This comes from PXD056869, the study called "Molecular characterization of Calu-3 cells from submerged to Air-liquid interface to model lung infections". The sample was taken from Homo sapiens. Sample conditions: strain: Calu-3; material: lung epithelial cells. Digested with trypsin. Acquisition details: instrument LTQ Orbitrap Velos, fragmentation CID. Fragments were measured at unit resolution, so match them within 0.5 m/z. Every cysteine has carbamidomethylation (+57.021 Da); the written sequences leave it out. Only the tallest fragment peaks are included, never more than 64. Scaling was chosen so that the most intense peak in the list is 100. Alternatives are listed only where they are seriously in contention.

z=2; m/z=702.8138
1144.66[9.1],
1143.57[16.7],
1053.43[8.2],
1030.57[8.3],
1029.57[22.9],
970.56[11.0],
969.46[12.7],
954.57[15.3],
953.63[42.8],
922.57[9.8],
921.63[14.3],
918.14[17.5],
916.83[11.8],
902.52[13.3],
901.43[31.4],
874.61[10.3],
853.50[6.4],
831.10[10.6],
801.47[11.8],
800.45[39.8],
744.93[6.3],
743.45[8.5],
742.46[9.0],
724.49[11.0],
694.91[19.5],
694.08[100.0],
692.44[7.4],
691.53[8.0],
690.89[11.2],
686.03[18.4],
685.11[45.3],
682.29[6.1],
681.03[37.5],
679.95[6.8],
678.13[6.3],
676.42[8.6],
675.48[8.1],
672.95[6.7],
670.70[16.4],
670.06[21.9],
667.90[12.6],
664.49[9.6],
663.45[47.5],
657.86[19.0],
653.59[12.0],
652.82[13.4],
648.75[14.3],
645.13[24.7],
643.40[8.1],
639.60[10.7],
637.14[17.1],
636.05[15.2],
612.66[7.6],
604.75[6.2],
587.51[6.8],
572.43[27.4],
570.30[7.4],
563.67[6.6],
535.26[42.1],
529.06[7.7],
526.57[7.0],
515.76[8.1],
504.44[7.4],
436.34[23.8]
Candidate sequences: {"TCNGATHQVTCR": "almost certain, 99%"}
Modifications: only the fixed ones
Molecular formula: C53H89N21O20S2
Calculated monoisotopic mass: 1403.6034 Da
Error: +6.9 ppm
Backbone bonds with an ion: 7 of 11
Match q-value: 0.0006
Protein: IgGFc-binding protein (FCGBP, Q9Y6R7)
Location: 825-836
Taxon: Homo sapiens
Observed mass: 1403.613 Da
Termini: one end was not made by the enzyme
Stretches of unproven order: T1-C2, G4-A5, T10-R12
Assignments:
y3	436.34
b5	504.44
y4	535.26
y10^2	572.43
y5	663.45
y5 isotope	664.49
prec-H2O^2	694.08
b7	742.46
y6	800.45
y6 isotope	801.47
b8-NH3	853.50
y7	901.43
y7 isotope	902.52
b9	969.46
y9	1029.57
y9 isotope	1030.57
b10-NH3	1053.43
y10	1143.57
y10 isotope	1144.66